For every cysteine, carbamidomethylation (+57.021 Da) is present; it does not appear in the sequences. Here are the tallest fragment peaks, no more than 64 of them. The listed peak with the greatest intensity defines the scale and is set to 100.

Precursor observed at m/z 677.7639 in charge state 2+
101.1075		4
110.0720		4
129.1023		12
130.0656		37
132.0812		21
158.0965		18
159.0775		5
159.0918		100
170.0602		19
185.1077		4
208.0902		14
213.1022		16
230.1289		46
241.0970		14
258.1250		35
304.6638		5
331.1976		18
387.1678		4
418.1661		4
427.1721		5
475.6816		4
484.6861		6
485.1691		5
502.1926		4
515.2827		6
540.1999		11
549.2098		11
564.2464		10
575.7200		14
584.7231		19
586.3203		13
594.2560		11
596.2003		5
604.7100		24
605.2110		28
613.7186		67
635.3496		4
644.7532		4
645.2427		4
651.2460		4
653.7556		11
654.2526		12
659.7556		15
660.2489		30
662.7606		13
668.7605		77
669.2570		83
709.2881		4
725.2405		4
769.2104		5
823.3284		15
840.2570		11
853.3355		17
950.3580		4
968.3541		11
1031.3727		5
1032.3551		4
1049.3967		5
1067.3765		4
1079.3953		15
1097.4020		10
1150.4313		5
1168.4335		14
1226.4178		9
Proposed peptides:
  WAEDGGDAPSPSK with a calcium ion in place of two protons (+37.947 Da); the site is not settled, probability 0.90
Protein's organism: Homo sapiens; Observed mass: 1353.513 Da
Ions assigned: immonium W (159.0918) | prec-NH3^2+ (669.2570) | prec-H2O^2+ (668.7605) | a(2) (230.1289) | b(2) (258.1250) | y(12)^2+ (584.7231) | y(3) (331.1976) | y(9) (853.3355) | y(11)-H2O (1079.3953) | y(12) (1168.4335) | y(12)-H2O^2+ (575.7200) | y(6) (586.3203) | y(1)-H2O (129.1023) | y(11)^2+ (549.2098) | y(11)-H2O^2+ (540.1999) | y(10) (968.3541) | b(8) (840.2570) | y(11) (1097.4020) | y(5) (515.2827) | y(10)^2+ (484.6861) | y(9)^2+ (427.1721) | b(7) (769.2104) | y(12)-H2O (1150.4313) | y(10)-H2O (950.3580) | b(3) (387.1678) | y(9)-H2O^2+ (418.1661) | b(4) (502.1926) | y(10)-H2O^2+ (475.6816) | immonium K (101.1075)

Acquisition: The sample comes from Homo sapiens. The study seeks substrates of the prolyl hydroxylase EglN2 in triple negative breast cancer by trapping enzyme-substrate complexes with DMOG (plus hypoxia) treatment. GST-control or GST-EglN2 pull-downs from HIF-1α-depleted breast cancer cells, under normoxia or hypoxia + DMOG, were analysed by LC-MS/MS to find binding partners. Sample conditions: material: cell lysate GST pull-down; extract: GST affinity purification, tryptic peptides. The peptides come from proteins digested with trypsin. Instrument: Q Exactive, HCD.